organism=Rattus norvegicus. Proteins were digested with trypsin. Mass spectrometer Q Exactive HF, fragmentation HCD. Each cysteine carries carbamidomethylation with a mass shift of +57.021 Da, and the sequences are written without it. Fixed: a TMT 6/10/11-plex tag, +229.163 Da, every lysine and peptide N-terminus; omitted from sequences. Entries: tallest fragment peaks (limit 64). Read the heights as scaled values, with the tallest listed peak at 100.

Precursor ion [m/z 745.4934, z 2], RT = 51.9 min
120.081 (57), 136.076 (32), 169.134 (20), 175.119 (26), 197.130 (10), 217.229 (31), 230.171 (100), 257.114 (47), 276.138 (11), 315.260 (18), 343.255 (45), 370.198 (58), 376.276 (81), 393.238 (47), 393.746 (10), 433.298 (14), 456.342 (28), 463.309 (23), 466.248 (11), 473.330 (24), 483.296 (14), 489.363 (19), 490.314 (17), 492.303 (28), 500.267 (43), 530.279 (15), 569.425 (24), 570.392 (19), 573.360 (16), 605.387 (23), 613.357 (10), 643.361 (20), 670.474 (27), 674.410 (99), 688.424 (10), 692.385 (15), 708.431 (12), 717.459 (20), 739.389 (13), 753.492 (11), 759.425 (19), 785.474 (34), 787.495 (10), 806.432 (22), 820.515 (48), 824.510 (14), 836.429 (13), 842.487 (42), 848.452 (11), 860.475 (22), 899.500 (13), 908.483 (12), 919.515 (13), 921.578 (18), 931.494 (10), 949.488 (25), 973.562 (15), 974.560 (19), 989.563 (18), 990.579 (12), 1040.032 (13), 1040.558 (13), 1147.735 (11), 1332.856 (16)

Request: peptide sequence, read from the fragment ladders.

From precursor m/z 745.4934 and charge 2+, the neutral mass comes to 1488.972 Da.

The y-ion series, read from the C-terminus, with a start of 19.018 (water plus a proton):
y1 376.276: +357.258 = K(+229.16)
y2 489.363: +113.087 = L/I
y? 820.515: +331.152 = an unread stretch
y? 921.578: +101.063 = T
y? 1147.735: +226.157 = possibly L/I + L/I
Spacing between the final y ion and MH+: 342.24 = L/I with the terminal +229.16

b ladder from the N-terminus, baseline proton = 1.007:
b1 343.255: +342.248 = L/I with the terminal +229.16
b2 456.342: +113.087 = L/I
b3 569.425: +113.083 = L/I
b4 670.474: +101.049 = T

Putting the steps together: LLLT[331.152 Da]LK. This is not a full sequence. L stands for leucine or isoleucine, which have the same mass.

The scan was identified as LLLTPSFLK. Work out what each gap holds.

PSF accounts for the 331.152 gap (calc. 331.153).
Total: 1488.969 Da calculated, 1488.972 Da from the precursor.

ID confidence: secure
Fragment matches: [(120.08, "imm. F"), (230.17, "whole tag"), (315.26, "a1"), (343.26, "b1"), (376.28, "y1"), (456.34, "b2"), (489.36, "y2"), (569.43, "b3"), (670.47, "b4"), (820.52, "y5"), (921.58, "y6"), (1147.74, "y8")]